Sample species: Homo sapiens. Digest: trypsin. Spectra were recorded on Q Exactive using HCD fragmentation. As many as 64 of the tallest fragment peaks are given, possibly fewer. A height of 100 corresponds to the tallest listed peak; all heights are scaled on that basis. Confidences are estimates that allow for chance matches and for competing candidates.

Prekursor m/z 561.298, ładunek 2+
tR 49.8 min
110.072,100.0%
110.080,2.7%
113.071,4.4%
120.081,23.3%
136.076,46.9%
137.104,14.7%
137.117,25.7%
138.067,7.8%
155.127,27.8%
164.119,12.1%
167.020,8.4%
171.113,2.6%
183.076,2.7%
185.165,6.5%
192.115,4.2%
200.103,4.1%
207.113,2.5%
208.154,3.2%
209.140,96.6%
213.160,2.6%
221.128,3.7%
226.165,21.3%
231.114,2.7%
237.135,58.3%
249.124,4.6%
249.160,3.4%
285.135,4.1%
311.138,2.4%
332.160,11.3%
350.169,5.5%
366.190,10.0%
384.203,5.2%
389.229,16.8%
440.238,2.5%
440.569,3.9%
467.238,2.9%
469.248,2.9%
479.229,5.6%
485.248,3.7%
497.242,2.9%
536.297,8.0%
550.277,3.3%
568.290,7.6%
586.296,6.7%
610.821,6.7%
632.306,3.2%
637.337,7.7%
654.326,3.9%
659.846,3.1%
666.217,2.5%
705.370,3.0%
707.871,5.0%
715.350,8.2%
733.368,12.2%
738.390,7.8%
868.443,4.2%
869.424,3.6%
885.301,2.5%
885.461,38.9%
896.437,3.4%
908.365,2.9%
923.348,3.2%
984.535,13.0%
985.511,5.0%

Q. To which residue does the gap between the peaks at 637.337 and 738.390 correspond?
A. The difference is 101.053, which corresponds to threonine (T), residue mass 101.048.

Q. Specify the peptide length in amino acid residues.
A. Its length is 9 residues.

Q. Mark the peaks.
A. y1+ +K(+8.01) = 155.127; y2+ +A = 226.165; y3+ +Y = 389.229; y4+ +F = 536.297; y5+ +T = 637.337; y6+ +T = 738.390; y7+ +F = 885.461; y8+ +V = 984.535; b2+ +HV = 237.135; b3+ +F = 384.203; b4+ +T = 485.248; b5+ +T = 586.296; b6+ +F = 733.368; b7+ +Y = 896.437; y1-H2O+ = 137.117; y2-H2O+ = 208.154; y7-NH3+ = 868.443; b3-H2O+ = 366.190; b4-H2O+ = 467.238; b5-H2O+ = 568.290; b6-H2O+ = 715.350; a2+ = 209.140; a6+ = 705.370; int FT-CO = 221.128; int FT-H2O = 231.114; int FT = 249.124; int FY = 311.138; int FTT-H2O = 332.160; int FTT = 350.169; int FTTF = 497.242; Imm-H = 110.072; Imm-F = 120.081; Imm-Y = 136.076

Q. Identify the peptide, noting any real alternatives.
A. HVFTTFYAK(+8.01) (secure, 99%)

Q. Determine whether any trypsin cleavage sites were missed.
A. No, none.

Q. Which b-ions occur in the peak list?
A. b2, b3, b4, b5, b6 and b7.

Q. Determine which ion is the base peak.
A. Ion Imm-H is the peak at m/z 110.072: the immonium ion of histidine.